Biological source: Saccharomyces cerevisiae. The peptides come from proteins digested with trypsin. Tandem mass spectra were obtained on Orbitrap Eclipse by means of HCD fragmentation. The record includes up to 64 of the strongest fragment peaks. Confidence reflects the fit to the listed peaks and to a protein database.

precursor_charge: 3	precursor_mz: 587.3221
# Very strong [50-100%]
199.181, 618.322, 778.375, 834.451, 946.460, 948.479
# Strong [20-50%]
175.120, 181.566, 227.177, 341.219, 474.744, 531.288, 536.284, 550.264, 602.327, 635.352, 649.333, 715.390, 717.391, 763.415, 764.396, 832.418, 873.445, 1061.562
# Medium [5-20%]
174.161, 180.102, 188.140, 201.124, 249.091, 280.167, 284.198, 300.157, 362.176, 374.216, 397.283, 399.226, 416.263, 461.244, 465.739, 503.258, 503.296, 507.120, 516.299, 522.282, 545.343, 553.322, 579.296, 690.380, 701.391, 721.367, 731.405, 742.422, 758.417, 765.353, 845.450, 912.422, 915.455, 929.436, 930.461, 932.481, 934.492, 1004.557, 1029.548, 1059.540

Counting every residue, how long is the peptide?
15 residues in total.

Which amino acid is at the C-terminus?
That is arginine (R).

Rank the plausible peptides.
IRYPGQISNLSDK[Acetyl]AR
Confidence in the match: 0.99

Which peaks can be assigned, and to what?
ion	m/z
y1	175.120
y3	416.263
y4	531.288
y5	618.322
b6	715.390
y6	731.405
y7	845.450
y8-17	915.455
y8	932.481
b9	1029.548

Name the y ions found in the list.
y1, y3, y4, y5, y6, y7 and y8.

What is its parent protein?
Uncharacterized membrane protein YGL140C (YGL140C, P53120), residues 958 to 972.